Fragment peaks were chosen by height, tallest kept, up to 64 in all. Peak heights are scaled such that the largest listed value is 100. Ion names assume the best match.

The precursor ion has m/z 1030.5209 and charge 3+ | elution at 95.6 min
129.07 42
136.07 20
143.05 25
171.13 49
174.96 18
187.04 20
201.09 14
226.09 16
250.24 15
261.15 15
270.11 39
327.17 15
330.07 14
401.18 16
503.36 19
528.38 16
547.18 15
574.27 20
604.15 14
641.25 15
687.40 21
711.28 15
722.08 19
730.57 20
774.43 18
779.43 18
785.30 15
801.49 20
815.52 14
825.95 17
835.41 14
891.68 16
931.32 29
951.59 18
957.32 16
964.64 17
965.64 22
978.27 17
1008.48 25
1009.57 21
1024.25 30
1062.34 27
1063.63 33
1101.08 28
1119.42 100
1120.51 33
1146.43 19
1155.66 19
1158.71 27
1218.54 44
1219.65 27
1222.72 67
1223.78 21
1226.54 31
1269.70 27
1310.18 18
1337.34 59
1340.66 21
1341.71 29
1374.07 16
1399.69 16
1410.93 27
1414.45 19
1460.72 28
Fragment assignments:
503.36 → y4
574.27 → y5
687.40 → y6
931.32 → y8
1062.34 → y9
1119.42 → y10
1218.54 → y11
1460.72 → y13
965.64 → y19^2+
1101.08 → y22^2+
1158.71 → y23^2+
1222.72 → y25^2+
1337.34 → y27^2+
1410.93 → y28^2+
171.13 → b2
270.11 → b3
774.43 → b8
129.07 → y1-18
785.30 → y7-17
1341.71 → b14-18
143.05 → a2
815.52 → b18^2+ or y25^3+
1120.51 → y10 isotope
1219.65 → y11 isotope
Proposed sequence: VAVFTQGAN[Deamidated]AEAAKAAGAELVGMEDLADQIK, probability 95%
Mods: deamidation on N9 | Formula: C133H217N35O47S | Precursor mass error: +0.7 ppm | Bond coverage: 15 of 30 | Precursor neutral mass: 3088.541 Da | Order not shown by the fragments: V1-A2, T5-Q6, G7-A8, A10-A12, A13-A18, E19-L20, E24-D25, D28-K31

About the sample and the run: Proteins were digested with trypsin. MS/MS on Orbitrap Fusion, fragmentation by HCD. Fragment tolerance: 0.5 m/z.